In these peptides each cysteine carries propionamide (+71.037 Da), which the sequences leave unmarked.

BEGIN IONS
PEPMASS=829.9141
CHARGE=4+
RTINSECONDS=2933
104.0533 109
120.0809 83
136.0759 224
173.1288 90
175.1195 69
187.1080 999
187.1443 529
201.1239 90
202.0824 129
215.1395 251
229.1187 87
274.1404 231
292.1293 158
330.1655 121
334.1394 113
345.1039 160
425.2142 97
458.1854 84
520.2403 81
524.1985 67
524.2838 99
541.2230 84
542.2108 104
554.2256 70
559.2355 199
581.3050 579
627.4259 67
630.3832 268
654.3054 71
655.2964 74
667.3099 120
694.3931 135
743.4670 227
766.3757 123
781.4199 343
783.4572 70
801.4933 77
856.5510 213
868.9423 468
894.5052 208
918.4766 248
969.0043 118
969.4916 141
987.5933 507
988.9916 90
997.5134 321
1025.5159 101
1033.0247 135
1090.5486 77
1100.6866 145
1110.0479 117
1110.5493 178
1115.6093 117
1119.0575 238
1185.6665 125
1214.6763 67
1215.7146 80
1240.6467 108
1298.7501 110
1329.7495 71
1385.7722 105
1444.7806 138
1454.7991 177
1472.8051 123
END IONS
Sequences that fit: {"LDYQFVSNIGDAGTVGARPDNTMLSLGVSYR": "99%"}
Precursor error: +2.4 ppm
Share of listed intensity explained: 54%
Neutral mass: 3315.627 Da
Fragment ions: 104.0533 imm M; 120.0809 imm F; 136.0759 imm Y; 175.1195 y1; 187.1080 internal-VS; 201.1239 a2; 202.0824 internal-SN; 229.1187 b2; 292.1293 internal-YQ; 425.2142 y3; 520.2403 b4; 524.2838 y4; 554.2256 internal-DYQF; 581.3050 y5; 667.3099 b5; 694.3931 y6; 766.3757 b6; 781.4199 y7; 868.9423 y16++; 894.5052 y8; 918.4766 y17++; 969.0043 y18++; 988.9916 y19-NH3++; 997.5134 y19++; 1033.0247 y20++; 1090.5486 y21++; 1110.0479 y22-H2O++; 1110.5493 y22-NH3++; 1119.0575 y22++; 1240.6467 y11

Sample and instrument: The proteins underwent trypsin digestion. The instrument was Q Exactive.